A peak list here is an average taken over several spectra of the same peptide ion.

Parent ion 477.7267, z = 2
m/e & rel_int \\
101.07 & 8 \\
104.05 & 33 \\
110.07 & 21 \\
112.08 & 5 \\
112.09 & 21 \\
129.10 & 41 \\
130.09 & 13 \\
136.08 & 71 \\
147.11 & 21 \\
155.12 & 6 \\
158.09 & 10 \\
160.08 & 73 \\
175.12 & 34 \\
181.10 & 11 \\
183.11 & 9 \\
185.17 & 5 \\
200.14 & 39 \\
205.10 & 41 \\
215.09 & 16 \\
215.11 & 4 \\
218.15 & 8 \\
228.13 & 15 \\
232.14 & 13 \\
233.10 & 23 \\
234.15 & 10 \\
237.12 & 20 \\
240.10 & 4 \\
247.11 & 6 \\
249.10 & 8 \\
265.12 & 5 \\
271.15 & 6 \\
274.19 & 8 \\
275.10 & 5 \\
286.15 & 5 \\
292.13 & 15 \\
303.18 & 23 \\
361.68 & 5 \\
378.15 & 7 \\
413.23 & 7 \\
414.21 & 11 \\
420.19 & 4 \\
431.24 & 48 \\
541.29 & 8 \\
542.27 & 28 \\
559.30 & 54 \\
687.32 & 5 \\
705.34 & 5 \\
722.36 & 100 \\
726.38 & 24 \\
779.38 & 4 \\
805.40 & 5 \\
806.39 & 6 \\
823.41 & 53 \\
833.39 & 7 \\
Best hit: MTYQQAGR
Estimated probability: 99%
Calculated mass: 953.4389 Da
Explained intensity: 66%
Bonds covered: 7 of 7
Protein match: Uncharacterized protein YniB (yniB, P76208)
Position in protein: 1-8
Taxon: Escherichia coli
Assignments:
y1: 175.12
y2: 232.14
y3: 303.18
y4: 431.24
y5: 559.30
y6: 722.36
y6²⁺: 361.68
y7: 823.41
b2: 233.10
y1-NH3: 158.09
y2-NH3: 215.11
y3-NH3: 286.15
y4-H2O: 413.23
y4-NH3: 414.21
y5-NH3: 542.27
y6-NH3: 705.34
y7-H2O: 805.40
y7-NH3: 806.39
b2-H2O: 215.09
b3-H2O: 378.15
a2: 205.10
int. TY-CO: 237.12
int. TY-H2O: 247.11
int. TY: 265.12
int. YQ: 292.13
int. YQQ: 420.19
imm. Q: 101.07
imm. M: 104.05
imm. R-NH3: 112.09
imm. Y: 136.08

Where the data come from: Sample from Escherichia coli. Fragmentation = HCD.